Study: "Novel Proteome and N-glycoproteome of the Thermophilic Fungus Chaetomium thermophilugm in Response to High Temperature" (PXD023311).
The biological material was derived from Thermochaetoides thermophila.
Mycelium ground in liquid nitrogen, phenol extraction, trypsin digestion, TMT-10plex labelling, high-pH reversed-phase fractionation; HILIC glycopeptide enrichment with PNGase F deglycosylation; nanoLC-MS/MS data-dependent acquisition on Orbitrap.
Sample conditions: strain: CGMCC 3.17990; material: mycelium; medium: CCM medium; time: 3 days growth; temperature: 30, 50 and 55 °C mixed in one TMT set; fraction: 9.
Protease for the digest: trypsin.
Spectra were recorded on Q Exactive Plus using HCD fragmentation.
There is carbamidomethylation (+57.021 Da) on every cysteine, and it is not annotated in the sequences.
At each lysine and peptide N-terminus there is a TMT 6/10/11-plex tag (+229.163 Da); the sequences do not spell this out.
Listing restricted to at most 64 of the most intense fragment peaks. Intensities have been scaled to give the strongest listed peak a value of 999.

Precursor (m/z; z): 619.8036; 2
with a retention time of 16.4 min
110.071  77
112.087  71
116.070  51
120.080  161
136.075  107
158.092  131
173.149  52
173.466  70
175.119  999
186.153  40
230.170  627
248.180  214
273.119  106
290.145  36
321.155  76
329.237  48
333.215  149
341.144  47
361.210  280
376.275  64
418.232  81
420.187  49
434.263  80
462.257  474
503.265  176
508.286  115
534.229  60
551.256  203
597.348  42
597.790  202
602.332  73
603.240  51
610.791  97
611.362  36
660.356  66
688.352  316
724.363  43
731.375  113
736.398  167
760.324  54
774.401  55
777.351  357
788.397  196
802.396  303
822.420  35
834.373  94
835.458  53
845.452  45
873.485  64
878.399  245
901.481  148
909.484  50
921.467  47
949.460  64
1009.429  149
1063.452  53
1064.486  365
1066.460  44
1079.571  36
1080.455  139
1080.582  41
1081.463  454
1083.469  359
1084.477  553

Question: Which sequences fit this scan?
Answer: MTPENFDR [99%]

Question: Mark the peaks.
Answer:
m/z 175.119: y1 +R
m/z 290.145: y2 +D
m/z 551.256: y4 +NF
m/z 777.351: y6 +PE
m/z 878.399: y7 +T
m/z 361.210: b1 +M
m/z 462.257: b2 +T
m/z 688.352: b4 +PE
m/z 802.396: b5 +N
m/z 949.460: b6 +F
m/z 1064.486: b7 +D
m/z 158.092: y1-NH3
m/z 273.119: y2-NH3
m/z 420.187: y3-NH3
m/z 534.229: y4-NH3
m/z 760.324: y6-NH3
m/z 333.215: a1
m/z 434.263: a2
m/z 660.356: a4
m/z 774.401: a5
m/z 921.467: a6
m/z 341.144: int PEN
m/z 603.240: int PENFD
m/z 112.087: immonium R-NH3
m/z 120.080: immonium F
m/z 230.170: intact tag

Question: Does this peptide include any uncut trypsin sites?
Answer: Count: 0.